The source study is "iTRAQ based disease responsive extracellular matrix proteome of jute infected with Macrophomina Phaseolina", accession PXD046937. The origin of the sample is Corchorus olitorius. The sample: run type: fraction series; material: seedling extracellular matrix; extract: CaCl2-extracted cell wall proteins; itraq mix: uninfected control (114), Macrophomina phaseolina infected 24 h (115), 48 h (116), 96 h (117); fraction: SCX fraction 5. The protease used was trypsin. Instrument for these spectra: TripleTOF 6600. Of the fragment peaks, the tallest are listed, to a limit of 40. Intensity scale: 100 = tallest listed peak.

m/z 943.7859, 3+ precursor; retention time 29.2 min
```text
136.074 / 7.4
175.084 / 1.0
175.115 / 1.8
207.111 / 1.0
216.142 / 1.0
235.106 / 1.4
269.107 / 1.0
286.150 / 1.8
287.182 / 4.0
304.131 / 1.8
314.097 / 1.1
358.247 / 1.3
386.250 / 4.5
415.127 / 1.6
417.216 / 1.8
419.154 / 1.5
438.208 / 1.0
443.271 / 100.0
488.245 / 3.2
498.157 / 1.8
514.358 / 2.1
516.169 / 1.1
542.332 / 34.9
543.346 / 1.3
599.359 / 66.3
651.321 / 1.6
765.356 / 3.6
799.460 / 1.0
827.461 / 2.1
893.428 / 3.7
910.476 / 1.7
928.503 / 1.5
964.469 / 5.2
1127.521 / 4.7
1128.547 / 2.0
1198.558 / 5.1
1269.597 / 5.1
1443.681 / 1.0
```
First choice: [+144.1021]-AAVGVGPMTW[+15.9949]DDTVAAYAQNYANQR (80%); or [+144.1021]-AAVGVGPM[+15.9949]TWDDTVAAYAQNYANQR (20%)
The doubt is over which residue is modified.
Protein: Pathogenesis-related protein 1 (COLO4_17813, A0A1R3JBH6); Residues: 40-64; Species: Corchorus olitorius; Precursor neutral mass: 2828.336 Da
What each peak is, taking the likeliest candidate:
```text
136.074 / 7.4 (imm(Y))
175.084 / 1.0 (none)
175.115 / 1.8 (y1)
207.111 / 1.0 (int AY-CO)
216.142 / 1.0 (b1)
235.106 / 1.4 (int AY)
269.107 / 1.0 (none)
286.150 / 1.8 (y2-NH3)
287.182 / 4.0 (b2)
304.131 / 1.8 (int TW[+15.9949])
314.097 / 1.1 (none)
358.247 / 1.3 (a3)
386.250 / 4.5 (b3)
415.127 / 1.6 (none)
417.216 / 1.8 (y3)
419.154 / 1.5 (int TW[+15.9949]D)
438.208 / 1.0 (none)
443.271 / 100.0 (b4)
488.245 / 3.2 (y4)
498.157 / 1.8 (none)
514.358 / 2.1 (none)
516.169 / 1.1 (none)
542.332 / 34.9 (b5)
543.346 / 1.3 (none)
599.359 / 66.3 (b6)
651.321 / 1.6 (y5)
765.356 / 3.6 (y6)
799.460 / 1.0 (a8)
827.461 / 2.1 (b8)
893.428 / 3.7 (y7)
910.476 / 1.7 (b9-H2O)
928.503 / 1.5 (b9)
964.469 / 5.2 (y8)
1127.521 / 4.7 (y9)
1128.547 / 2.0 (none)
1198.558 / 5.1 (y10)
1269.597 / 5.1 (y11)
1443.681 / 1.0 (b13-H2O)
```